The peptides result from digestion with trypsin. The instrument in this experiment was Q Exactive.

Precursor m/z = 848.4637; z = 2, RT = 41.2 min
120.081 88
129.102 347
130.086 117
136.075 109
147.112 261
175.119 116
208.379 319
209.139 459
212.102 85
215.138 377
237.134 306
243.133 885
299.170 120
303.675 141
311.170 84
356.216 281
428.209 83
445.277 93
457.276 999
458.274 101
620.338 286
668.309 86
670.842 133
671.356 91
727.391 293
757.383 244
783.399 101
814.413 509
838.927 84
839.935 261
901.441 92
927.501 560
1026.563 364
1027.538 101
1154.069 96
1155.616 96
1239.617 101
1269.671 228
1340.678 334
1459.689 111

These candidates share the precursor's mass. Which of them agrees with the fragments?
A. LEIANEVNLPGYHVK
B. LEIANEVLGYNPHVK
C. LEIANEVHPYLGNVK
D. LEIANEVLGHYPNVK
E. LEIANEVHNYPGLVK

The answer is D, LEIANEVLGHYPNVK. Looking at matched b and y ions, we get 10 for A, 11 for B, 10 for C, 14 for D and 10 for E.

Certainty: very strong
Assignments:
y1-H2O: 129.102
y1-NH3: 130.086
Y immonium: 136.075
y1: 147.112
internal PN: 212.102
a2: 215.138
b2: 243.133
internal IAN: 299.170
internal PNV: 311.170
b3: 356.216
internal EIAN: 428.209
y4: 457.276
y5: 620.338
y12²⁺: 670.842
y13²⁺: 727.391
y14-NH3²⁺: 783.399
y7: 814.413
prec-NH3²⁺: 839.935
y8: 927.501
y9: 1026.563
y10: 1155.616
b11: 1239.617
y11: 1269.671
y12: 1340.678